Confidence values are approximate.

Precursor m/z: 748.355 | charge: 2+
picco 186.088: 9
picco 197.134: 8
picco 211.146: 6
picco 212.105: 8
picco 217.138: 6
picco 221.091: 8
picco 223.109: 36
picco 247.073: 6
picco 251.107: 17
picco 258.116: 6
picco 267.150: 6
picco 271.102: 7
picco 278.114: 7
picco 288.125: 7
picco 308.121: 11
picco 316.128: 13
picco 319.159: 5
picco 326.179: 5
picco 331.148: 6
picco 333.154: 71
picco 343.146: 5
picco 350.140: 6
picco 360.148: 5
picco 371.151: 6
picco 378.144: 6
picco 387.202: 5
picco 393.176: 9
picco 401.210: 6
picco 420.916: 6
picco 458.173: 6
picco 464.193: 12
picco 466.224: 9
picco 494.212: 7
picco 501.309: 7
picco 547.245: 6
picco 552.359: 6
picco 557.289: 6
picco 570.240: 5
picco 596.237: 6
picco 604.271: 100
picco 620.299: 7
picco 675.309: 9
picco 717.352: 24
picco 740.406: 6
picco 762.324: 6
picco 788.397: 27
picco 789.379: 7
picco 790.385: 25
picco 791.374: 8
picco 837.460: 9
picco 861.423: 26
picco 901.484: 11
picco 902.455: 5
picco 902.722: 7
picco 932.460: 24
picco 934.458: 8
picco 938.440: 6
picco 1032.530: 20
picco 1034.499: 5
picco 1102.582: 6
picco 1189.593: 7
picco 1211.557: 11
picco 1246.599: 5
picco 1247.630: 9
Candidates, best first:
#1 NAFMMIALPNMDK: 0.99
Modified residues: none; Elemental formula: C65H106N16O18S3; Calculated monoisotopic mass: 1494.7033 Da; Bonds covered: 8 of 12; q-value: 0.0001; Source protein: Kynurenine 3-monooxygenase (Kmo, O88867); Taxon: Rattus norvegicus; Order not shown by the fragments: N1-A2, P9-N10, M11-K13
Peak annotations:
ion	m/z
y3	393.176
y5	604.271
y6	717.352
y7	788.397
y8	901.484
y9	1032.530
b2	186.088
b3	333.154
b4	464.193
b3-NH3	316.128
b7-NH3	762.324
int. MD	247.073

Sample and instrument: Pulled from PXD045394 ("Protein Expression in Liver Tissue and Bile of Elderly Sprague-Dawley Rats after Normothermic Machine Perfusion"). Sample organism: Rattus norvegicus. The sample: strain: Sprague-Dawley; material: liver tissue. For digestion, trypsin was used. Instrument used: impact II.